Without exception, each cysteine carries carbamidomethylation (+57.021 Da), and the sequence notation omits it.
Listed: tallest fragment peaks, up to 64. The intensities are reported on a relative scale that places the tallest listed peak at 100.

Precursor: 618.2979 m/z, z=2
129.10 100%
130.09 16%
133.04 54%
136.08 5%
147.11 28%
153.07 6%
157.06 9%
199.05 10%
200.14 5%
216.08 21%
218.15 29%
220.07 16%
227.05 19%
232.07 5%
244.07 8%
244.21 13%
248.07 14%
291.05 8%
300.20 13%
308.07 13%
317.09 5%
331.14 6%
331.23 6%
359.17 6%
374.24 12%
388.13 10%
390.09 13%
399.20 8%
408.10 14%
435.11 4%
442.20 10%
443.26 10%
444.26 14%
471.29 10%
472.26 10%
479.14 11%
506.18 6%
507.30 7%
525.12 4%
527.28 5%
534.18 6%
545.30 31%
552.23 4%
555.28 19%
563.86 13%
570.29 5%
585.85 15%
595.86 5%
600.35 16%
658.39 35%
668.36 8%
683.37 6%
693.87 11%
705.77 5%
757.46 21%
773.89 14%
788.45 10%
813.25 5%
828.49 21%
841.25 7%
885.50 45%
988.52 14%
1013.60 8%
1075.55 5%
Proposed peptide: CSCAVIGNNIK, probability 0.99
Modifications: only the fixed ones
Formula: C49H86N16O17S2
Precursor error: +1.1 ppm
Share of listed intensity explained: 47%
Precursor neutral mass: 1234.581 Da
Peak identities: {"129.10": "y1-H2O", "130.09": "y1-NH3", "133.04": "a1", "147.11": "y1", "220.07": "a2", "248.07": "b2", "331.14": "internal CAV", "374.24": "y3", "390.09": "b3-H2O", "399.20": "internal IGNN", "408.10": "b3", "479.14": "b4", "545.30": "y5", "658.39": "y6", "757.46": "y7", "828.49": "y8", "988.52": "y9", "1075.55": "y10"}
Probable second peptide in the scan: CM[Oxidation]CGCGVKPSEQLIAK/3 at m/z 618.62, with y2 218.15, b2 308.07, y3 331.23, b4 525.12, y7 788.45, b7 841.25, y8 885.50, y9 1013.60

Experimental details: The biological source of the sample is Entamoeba histolytica HM-1:IMSS. Recorded for this sample: strain: HM-1:IMSS; material: trophozoites; genotype: HA-EhRacM overexpression; treatment: DSP crosslinking; medium: BIS medium; extract: anti-HA co-immunoprecipitation eluate. Peptides were generated by digestion with trypsin. What were the spectra measured on? Orbitrap Fusion Lumos.